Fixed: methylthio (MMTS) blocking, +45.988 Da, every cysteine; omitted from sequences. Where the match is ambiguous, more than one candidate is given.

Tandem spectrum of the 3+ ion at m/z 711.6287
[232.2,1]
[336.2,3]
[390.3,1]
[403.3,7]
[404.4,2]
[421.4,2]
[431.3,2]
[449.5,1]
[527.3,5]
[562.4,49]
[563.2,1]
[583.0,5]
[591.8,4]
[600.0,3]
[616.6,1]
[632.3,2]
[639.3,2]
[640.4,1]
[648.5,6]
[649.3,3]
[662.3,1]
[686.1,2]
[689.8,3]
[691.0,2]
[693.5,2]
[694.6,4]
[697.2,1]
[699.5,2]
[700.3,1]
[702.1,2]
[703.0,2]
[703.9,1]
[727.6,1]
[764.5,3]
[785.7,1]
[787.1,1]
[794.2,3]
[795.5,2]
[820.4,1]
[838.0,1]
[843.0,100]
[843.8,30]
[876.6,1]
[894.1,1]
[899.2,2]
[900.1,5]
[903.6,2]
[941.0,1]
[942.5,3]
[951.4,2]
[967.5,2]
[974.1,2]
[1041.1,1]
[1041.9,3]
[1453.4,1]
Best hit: EGCIPYEIEPCSHHVDGR [very high, 99%]
Chemical formula: C88H133N25O29S4
Backbone bonds with an ion: 6 of 17
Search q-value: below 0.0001
Peak labels:
[232.2,1] "none"
[336.2,3] "b3"
[390.3,1] "none"
[403.3,7] "none"
[404.4,2] "none"
[421.4,2] "none"
[431.3,2] "b4-H2O"
[449.5,1] "none"
[527.3,5] "y9++"
[562.4,49] "y14+++"
[563.2,1] "none"
[583.0,5] "none"
[591.8,4] "y10++"
[600.0,3] "y15+++"
[616.6,1] "none"
[632.3,2] "none"
[639.3,2] "none"
[640.4,1] "none"
[648.5,6] "y11++"
[649.3,3] "none"
[662.3,1] "none"
[686.1,2] "none"
[689.8,3] "none"
[691.0,2] "none"
[693.5,2] "none"
[694.6,4] "none"
[697.2,1] "none"
[699.5,2] "none"
[700.3,1] "none"
[702.1,2] "none"
[703.0,2] "none"
[703.9,1] "none"
[727.6,1] "none"
[764.5,3] "none"
[785.7,1] "none"
[787.1,1] "none"
[794.2,3] "y13++"
[795.5,2] "none"
[820.4,1] "none"
[838.0,1] "none"
[843.0,100] "y14++"
[843.8,30] "none"
[876.6,1] "none"
[894.1,1] "none"
[899.2,2] "none"
[900.1,5] "none"
[903.6,2] "none"
[941.0,1] "none"
[942.5,3] "b16-H2O++"
[951.4,2] "none"
[967.5,2] "none"
[974.1,2] "none"
[1041.1,1] "none"
[1041.9,3] "none"
[1453.4,1] "none"

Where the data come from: The biological source of the sample is Bemisia tabaci. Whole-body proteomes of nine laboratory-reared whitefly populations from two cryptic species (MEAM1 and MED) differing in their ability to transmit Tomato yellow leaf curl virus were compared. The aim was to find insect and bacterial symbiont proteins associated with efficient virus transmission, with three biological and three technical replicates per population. The proteins had been digested by trypsin. Instrument used: LTQ Orbitrap Velos. The fragment scans are low resolution (about ±0.5 m/z).